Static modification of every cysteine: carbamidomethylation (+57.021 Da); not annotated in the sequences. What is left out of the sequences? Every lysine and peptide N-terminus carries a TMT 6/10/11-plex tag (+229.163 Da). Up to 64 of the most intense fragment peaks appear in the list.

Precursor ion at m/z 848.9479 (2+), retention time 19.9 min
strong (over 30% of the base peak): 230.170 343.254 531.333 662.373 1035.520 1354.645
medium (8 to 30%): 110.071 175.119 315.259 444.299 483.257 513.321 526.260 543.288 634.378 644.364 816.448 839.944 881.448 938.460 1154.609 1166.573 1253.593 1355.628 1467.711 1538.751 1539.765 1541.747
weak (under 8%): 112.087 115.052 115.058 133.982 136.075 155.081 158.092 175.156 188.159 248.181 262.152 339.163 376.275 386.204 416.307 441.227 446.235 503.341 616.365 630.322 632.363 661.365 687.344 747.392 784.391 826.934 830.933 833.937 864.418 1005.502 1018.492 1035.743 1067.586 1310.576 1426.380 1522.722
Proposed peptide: LTSMPGPPGSPPSSR
Certainty: 99%
Elemental formula: C70[13C]4H122N19[15N]O23S; Calculated monoisotopic mass: 1695.8817 Da; Error: -0.3 ppm; Cleavages seen: 13 of 14; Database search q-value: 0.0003; Observed mass: 1695.881 Da; Order not fixed by the main ion series: P12-S13
Peak labels:
- y11+, 1035.52
- intact tag, 230.17
- b3+, 531.33
- b4+, 662.37
- b1+, 343.25
- y14+, 1354.65
- a4+, 634.38
- b6+, 816.45
- y5+, 543.29
- a1+, 315.26
- b2+, 444.30
- y13+, 1253.59
- precursor-H2O++, 839.94
- y5-NH3+, 526.26
- y1+, 175.12
- b10+, 1154.61
- b3-H2O+, 513.32
- y10+, 938.46
- y9+, 881.45
- b4-H2O+, 644.36
- y8+, 784.39
- y11-NH3+, 1018.49
- y9-NH3+, 864.42
- a3+, 503.34
- y2+, 262.15
- a2+, 416.31
- y9++, 441.23
- y6+, 630.32
- int(PG), 155.08
- y4+, 446.24
- y7+, 687.34
- y1-NH3+, 158.09
- int(PPGS), 339.16
- immonium R-NH3, 112.09

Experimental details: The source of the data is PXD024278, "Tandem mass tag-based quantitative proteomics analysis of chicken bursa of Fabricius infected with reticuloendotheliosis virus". The sample analysed here came from Gallus gallus. Experimental condition: strain: specific-pathogen-free chicken; material: bursa of Fabricius; fraction: 5. Proteins were proteolysed with trypsin. How were the spectra acquired? On Q Exactive Plus, using HCD.